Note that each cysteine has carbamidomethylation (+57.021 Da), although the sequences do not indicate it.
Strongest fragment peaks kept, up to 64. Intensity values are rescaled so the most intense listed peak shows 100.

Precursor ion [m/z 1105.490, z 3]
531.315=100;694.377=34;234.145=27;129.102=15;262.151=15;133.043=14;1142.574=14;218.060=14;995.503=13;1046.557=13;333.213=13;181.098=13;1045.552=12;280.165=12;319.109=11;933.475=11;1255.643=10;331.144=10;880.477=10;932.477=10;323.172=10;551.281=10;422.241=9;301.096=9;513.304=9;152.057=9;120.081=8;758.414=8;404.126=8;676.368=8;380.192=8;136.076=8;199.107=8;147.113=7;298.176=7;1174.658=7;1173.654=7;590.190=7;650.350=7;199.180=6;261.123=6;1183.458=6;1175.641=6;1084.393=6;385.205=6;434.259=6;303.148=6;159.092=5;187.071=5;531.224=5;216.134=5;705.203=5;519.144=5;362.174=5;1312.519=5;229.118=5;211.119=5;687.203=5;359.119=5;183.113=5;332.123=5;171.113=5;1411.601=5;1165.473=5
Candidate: DGEGCADGPPQVEVCGTCGILFDSVYPTVSK
Confidence: 0.99
Other candidates: nothing close
Elemental formula: C140H216N36O51S3 | Cleavages seen: 18 of 30 | Species: Planoprotostelium fungivorum | Observed mass: 3313.448 Da | Order taken from the database: D1-G4, G8-Q11, C15-I20, S24-V25
Peak identities:
120.081,imm F
129.102,y1-H2O
133.043,imm C(cam)
136.076,imm Y
147.113,y1
171.113,int(GI)
181.098,int(PT-H2O)
187.071,int(GE)
199.107,int(PT)
216.134,y2-H2O
218.060,int(GC)
229.118,int(VE)
234.145,y2
261.123,int(YP)
280.165,int(PTV-H2O)
298.176,int(PTV)
301.096,int(CGT-H2O)
319.109,int(CGT)
323.172,int(PPQ)
331.144,int(CGI)
333.213,y3
359.119,b4
380.192,int(GPPQ)
385.205,int(PTVS)
404.126,int(GEGC)
422.241,int(PPQV)
434.259,y4
513.304,y5-H2O
519.144,b5
531.315,y5
551.281,int(PPQVE)
590.190,b6
650.350,int(PPQVEV)
676.368,y6-H2O
687.203,b7-H2O
694.377,y6
705.203,b7
880.477,y8
995.503,y9
1084.393,b11
1142.574,y10
1165.473,b12-H2O
1183.458,b12
1255.643,y11
1312.519,b13
1411.601,b14

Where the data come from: Species listed for the study: Lodderomyces parapsilosis and Planoprotostelium fungivorum. Cleavage enzyme: trypsin. Acquisition was done on Q Exactive HF.